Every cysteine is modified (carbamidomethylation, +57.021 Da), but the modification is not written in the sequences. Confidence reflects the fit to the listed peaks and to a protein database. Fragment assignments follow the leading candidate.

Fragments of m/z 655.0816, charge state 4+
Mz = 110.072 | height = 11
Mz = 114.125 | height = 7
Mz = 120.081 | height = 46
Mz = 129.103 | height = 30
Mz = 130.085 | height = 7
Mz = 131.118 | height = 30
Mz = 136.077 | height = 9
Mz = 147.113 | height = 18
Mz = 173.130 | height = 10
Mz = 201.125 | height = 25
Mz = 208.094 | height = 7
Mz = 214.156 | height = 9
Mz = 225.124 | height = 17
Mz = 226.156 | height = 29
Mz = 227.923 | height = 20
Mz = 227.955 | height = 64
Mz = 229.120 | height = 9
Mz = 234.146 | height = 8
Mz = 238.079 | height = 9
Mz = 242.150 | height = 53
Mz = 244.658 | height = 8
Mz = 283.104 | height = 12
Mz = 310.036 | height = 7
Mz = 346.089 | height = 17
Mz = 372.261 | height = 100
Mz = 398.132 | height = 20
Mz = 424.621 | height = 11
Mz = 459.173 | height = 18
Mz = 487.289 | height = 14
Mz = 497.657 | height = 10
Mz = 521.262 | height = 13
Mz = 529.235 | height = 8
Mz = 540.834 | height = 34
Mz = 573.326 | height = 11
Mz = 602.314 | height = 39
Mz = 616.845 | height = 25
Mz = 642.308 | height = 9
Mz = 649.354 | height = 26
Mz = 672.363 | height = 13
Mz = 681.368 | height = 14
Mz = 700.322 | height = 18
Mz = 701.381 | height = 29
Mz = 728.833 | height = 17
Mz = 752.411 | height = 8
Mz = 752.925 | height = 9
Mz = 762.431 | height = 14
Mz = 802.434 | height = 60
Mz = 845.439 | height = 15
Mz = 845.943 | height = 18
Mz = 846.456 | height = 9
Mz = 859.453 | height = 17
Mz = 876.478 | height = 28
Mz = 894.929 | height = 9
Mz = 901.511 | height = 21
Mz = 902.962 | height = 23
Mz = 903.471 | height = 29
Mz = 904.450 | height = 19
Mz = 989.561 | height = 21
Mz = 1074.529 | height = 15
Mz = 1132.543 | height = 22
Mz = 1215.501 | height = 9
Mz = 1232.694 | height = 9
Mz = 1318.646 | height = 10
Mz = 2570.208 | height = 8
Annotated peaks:
y1 +K	147.113
y3 +PK	372.261
y4 +D	487.289
y5 +D	602.314
y6 +V	701.381
y7 +T	802.434
y8 +V	901.511
y13++	752.411
y15++ +GE	845.439
y16++ +D	902.962
y19++ +DDI	1074.529
b2 +LQ	242.150
b6	700.322
b13++	728.833
y1-H2O	129.103
y1-NH3	130.085
b2-NH3	225.124
a2	214.156
VT-CO internal	173.130
VT internal	201.125
PK internal	226.156
LD internal	229.120
DDD internal	346.089
LDDD internal	459.173
immonium F	120.081
y15++ isotope	845.943
y16++ isotope	903.471
Proposed peptide: LQLDDDIDGEARDLFVTVDDPKK, probability 99%
Chemical formula: C113H181N29O42 | Theoretical neutral mass: 2616.2919 Da | Explained intensity: 55% | Bond coverage: 14 of 22 | Species: Mus musculus | Precursor neutral mass: 2616.297 Da | Residues the ladder does not order: L1-Q2, L3-D4, G9-E10, A11-D13, L14-F15, P21-K22

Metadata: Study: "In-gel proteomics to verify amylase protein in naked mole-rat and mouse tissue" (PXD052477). Species in the dataset: Mus musculus and Heterocephalus glaber. Recorded for this sample: extract: in-gel tryptic digest. Proteolysis was carried out with trypsin. Mass spectrometer: Orbitrap Exploris 480. Fragmentation method: HCD.